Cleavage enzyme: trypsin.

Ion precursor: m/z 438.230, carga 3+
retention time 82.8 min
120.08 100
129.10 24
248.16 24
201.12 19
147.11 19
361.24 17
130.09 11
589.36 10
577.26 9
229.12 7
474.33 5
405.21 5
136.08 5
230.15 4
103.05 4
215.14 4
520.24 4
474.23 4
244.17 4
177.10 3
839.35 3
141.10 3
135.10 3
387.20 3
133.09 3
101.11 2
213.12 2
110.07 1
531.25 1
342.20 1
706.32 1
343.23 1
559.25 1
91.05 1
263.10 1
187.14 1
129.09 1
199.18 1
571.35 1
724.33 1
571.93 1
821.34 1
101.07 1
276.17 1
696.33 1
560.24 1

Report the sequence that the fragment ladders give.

Since the precursor at m/z 438.230 has charge 3+, its neutral mass is 1311.668 Da.

The y ladder begins at 19.018 (water plus a proton) and is read from the C-terminus:
y1 147.11: +128.09 = K
y2 248.16: +101.05 = T
y3 361.24: +113.08 = L/I
y4 474.33: +113.09 = L/I
y5 589.36: +115.03 = D
MH+ exceeds the last y ion by 723.32, corresponding to unidentified residues

Start at 1.007 (a proton) and follow the b series from the N-terminus:
b2 276.17: +275.16 = possibly F + K
b3 405.21: +129.04 = E
b4 520.24: +115.03 = D
b5 577.26: +57.02 = G
b6 724.33: +147.07 = F
b7 839.35: +115.02 = D

From these steps alone: <275.16>EDGFDLLTK. Leu and Ile weigh the same, so both are written L.

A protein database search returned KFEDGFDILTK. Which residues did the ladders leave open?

- KF: calculated 275.163, observed 275.16
The whole peptide comes to 1311.671 Da, against 1311.668 measured.

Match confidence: high
Fragment assignments: 120.08 = imm. F, 129.10 = y1-H2O, 248.16 = y2, 201.12 = int DI-CO, 147.11 = y1, 361.24 = y3, 130.09 = y1-NH3, 589.36 = y5, 577.26 = b5, 229.12 = int DI, 474.33 = y4, 405.21 = b3, 230.15 = y2-H2O, 215.14 = int LT, 520.24 = b4, 839.35 = b7, 387.20 = b3-H2O, 101.11 = a1, 342.20 = int DIL, 706.32 = b6-H2O, 343.23 = y3-H2O, 559.25 = b5-H2O, 263.10 = int FD, 187.14 = int LT-CO, 571.35 = y5-H2O, 724.33 = b6, 821.34 = b7-H2O, 276.17 = b2, 696.33 = a6